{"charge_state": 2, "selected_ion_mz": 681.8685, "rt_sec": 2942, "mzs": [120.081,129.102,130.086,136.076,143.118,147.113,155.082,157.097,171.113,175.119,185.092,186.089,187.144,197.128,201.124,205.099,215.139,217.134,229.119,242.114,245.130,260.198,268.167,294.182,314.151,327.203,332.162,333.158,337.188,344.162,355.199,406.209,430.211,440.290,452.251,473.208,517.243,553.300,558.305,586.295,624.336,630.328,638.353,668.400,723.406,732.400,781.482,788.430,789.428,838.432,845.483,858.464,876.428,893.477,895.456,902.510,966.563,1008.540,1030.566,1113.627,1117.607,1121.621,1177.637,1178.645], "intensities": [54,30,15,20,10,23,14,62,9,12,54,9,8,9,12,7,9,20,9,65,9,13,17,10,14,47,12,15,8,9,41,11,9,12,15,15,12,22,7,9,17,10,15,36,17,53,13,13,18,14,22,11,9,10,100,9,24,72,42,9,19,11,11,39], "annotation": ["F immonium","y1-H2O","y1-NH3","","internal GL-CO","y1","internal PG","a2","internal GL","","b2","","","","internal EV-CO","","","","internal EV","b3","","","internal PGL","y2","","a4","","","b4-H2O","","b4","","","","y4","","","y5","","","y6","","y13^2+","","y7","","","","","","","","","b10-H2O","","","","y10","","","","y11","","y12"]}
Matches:
1. SPGLVGEVATGTFK | high
Mods: none; Chemical formula: C61H99N15O20; Calculated mass: 1361.7191 Da; Cleavages seen: 10 of 13; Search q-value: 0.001

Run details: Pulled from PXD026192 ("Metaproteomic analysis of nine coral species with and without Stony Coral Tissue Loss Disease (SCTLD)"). Experimental condition: organism: Colpophyllia natans; material: coral nubbin (tissue with skeleton). Enzymatic digestion was performed using trypsin. MS instrument: Orbitrap Fusion Lumos.